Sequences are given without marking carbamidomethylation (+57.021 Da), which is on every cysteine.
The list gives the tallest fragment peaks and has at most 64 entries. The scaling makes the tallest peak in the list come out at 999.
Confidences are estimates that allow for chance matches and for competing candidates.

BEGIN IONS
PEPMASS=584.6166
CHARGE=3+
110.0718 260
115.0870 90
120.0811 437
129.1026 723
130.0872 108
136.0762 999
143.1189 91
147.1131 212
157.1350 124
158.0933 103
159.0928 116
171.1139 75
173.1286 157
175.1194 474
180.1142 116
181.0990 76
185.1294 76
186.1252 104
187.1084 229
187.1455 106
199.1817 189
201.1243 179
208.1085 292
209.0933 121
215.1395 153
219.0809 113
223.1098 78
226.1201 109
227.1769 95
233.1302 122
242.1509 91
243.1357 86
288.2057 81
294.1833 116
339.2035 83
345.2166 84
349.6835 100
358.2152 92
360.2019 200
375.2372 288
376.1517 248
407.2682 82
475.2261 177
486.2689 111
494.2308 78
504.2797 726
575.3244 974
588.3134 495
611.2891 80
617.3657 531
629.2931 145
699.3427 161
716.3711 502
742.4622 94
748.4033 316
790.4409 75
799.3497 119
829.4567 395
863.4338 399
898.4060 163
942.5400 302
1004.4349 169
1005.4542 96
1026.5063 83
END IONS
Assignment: YKSYSPYDMLESIR (confident)
Mods: none | Molecular formula: C79H118N18O25S | Theoretical neutral mass: 1750.8236 Da | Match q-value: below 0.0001 | Measured neutral mass: 1750.828 Da | Residues the ladder does not order: Y1-S5
Matched peaks: 175.12 y1, 288.21 y2, 375.24 y3, 504.28 y4, 617.37 y5, 748.40 y6, 863.43 y7, 1026.51 y8, 629.29 b5, 1004.43 b8, 158.09 y1-NH3, 358.22 y3-NH3, 486.27 y4-H2O, 181.10 b3-H2O 2+, 611.29 b5-H2O, 376.15 internal PYD, 136.08 immonium Y

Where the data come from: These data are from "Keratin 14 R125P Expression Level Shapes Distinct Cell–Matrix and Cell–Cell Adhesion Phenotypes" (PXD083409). Organism: Homo sapiens. Conditions of this sample: material: integrin adhesion complexes from keratinocytes; time: 72 h culture; extract: DTBP-crosslinked integrin adhesion complex isolation, in-gel trypsin digestion. For digestion, trypsin was used. The instrument was Q Exactive HF.